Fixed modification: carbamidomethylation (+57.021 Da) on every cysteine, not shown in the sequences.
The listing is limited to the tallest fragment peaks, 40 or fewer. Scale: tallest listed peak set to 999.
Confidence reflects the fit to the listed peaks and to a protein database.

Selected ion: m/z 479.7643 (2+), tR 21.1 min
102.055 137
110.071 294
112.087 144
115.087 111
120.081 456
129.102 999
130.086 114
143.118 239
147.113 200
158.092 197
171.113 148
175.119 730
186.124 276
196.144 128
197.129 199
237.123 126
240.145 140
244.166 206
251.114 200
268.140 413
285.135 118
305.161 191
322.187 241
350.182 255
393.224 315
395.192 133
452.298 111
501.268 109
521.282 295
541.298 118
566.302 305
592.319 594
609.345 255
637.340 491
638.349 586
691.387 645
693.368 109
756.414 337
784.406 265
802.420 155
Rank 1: [-17.0265]-QRVAQAFR
How sure: almost certain, 99%
Modified residues: cyclisation to pyroglutamate on the N-terminus
Chemical formula: C42H67N15O11
Precursor error: -0.4 ppm
Share of listed intensity explained: 62%
Bond coverage: 6 of 7
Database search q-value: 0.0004
Species: Homo sapiens
Peaks accounted for:
112.09: immonium R-NH3
120.08: immonium F
143.12: int. VA-CO
158.09: y1-NH3
171.11: int. VA
175.12: y1
240.15: a2
251.11: b2-NH3
268.14: b2
305.16: y2-NH3
322.19: y2
350.18: b3-NH3
393.22: y3
521.28: y4
566.30: b5
592.32: y5
609.35: a6
637.34: b6
691.39: y6
756.41: a7
784.41: b7

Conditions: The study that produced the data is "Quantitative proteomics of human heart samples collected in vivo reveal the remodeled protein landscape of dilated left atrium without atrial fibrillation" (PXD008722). Organism: Homo sapiens. Sample details: material: right atrium biopsy; clinical group: mitral valve regurgitation; fraction: 10. The sample was digested using trypsin. These are HCD spectra acquired on Q Exactive.